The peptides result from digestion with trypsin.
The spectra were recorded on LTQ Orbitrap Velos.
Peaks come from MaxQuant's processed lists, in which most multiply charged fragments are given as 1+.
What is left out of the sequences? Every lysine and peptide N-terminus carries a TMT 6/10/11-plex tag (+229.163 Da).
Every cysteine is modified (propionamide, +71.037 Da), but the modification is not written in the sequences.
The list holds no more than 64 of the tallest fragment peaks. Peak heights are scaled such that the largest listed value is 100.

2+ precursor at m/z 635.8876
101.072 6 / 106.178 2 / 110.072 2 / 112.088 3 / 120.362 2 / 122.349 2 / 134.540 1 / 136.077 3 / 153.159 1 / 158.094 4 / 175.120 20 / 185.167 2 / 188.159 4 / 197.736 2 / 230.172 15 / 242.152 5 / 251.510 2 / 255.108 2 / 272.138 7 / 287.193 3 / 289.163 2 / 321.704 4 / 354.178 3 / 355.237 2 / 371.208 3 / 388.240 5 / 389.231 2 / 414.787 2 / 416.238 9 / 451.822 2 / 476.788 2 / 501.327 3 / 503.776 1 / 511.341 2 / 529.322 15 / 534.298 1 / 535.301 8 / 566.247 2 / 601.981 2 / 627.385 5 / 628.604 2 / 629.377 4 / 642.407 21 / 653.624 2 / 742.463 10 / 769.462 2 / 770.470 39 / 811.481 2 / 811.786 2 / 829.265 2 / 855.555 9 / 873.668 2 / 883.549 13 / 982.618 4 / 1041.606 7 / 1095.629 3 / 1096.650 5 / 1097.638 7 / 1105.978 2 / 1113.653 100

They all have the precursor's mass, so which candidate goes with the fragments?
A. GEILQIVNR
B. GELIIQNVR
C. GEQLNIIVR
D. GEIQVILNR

A

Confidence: confident, 99%
Peak annotations: b5 770.470 | b4 642.407 | y1 175.120 | b3 529.322 | tag ion 230.172 | b6 883.549 | y6 742.463 | b2 416.238 | y7 855.555 | y2-NH3 272.138 | imm(Q) 101.072 | prec-NH3^2 627.385 | a2 388.240 | b8 1096.650 | int(LQ) 242.152 | y1-NH3 158.094 | b7 982.618 | y5 629.377 | a3 501.327 | b1 287.193 | imm(R-NH3) 112.088 | y3-NH3 371.208 | y2 289.163 | int(ILQ) 355.237